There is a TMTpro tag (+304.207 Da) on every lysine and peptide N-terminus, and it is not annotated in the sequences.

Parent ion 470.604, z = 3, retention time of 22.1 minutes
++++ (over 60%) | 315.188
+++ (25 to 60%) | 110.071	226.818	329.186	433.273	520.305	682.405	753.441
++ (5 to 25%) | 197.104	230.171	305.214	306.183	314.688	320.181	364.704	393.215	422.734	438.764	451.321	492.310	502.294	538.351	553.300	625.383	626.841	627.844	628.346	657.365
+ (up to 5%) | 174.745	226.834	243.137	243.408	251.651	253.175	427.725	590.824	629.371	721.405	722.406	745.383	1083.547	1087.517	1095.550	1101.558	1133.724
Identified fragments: {"imm(H)": 110.07, "cleaved tag": 305.21, "b3-H2O++": 320.18, "b3++": 329.19, "b4++": 364.70, "b5++": 393.22, "b6-H2O++": 427.73, "b1": 433.27, "y1": 451.32, "a2": 492.31, "b2-H2O": 502.29, "b2": 520.31, "y2": 538.35, "y3": 625.38, "a3": 629.37, "b3": 657.37, "y4": 682.41, "y5": 753.44}
Match: QSHAGSSK
ID confidence: 0.99
Modifications: only the fixed ones; Chemical formula: C47[13C]14H102N14[15N]4O19; Theoretical neutral mass: 1408.7920 Da; Intensity explained: 57%; Backbone bonds with an ion: 7 of 7; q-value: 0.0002; Order not shown by the fragments: none

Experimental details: Enzyme: trypsin. Acquired on Orbitrap Fusion Lumos.